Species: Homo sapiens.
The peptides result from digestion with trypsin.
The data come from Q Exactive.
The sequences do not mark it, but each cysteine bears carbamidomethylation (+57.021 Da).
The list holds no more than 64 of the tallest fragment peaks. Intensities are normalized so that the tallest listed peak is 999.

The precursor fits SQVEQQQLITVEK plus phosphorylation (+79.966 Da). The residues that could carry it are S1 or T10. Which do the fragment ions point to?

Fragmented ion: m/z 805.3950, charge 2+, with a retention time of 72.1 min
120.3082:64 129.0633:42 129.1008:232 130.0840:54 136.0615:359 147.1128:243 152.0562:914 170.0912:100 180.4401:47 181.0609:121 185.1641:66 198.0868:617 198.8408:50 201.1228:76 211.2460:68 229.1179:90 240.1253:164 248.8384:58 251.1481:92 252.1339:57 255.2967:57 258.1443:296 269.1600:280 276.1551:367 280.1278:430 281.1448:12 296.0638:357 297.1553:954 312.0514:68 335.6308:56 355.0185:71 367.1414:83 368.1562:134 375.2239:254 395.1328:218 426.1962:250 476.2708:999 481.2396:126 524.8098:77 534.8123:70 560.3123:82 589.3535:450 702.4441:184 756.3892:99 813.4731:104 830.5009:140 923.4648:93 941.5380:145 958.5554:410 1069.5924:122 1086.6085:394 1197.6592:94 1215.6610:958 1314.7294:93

Putting the modification on S1 matches y4+ at 476.2708, y5+ at 589.3535 and y10+ at 1215.6610; putting it on T10 does not. With the modification at S1, the peptide reads S[+79.9663]QVEQQQLITVEK.

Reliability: 99%
Identified fragments: 129.1008 y1-H2O+, 130.0840 y1-NH3+, 147.1128 y1+, 198.0868 b2-H3PO4+, 201.1228 int TV, 229.1179 int VE, 258.1443 y2-H2O+, 276.1551 y2+, 296.0638 b2+, 297.1553 b3-H3PO4+, 367.1414 a3+, 375.2239 y3+, 395.1328 b3+, 426.1962 b4-H3PO4+, 476.2708 y4+, 589.3535 y5+, 702.4441 y6+, 813.4731 y7-NH3+, 830.5009 y7+, 923.4648 b8-H3PO4+, 941.5380 y8-NH3+, 958.5554 y8+, 1069.5924 y9-NH3+, 1086.6085 y9+, 1215.6610 y10+, 1314.7294 y11+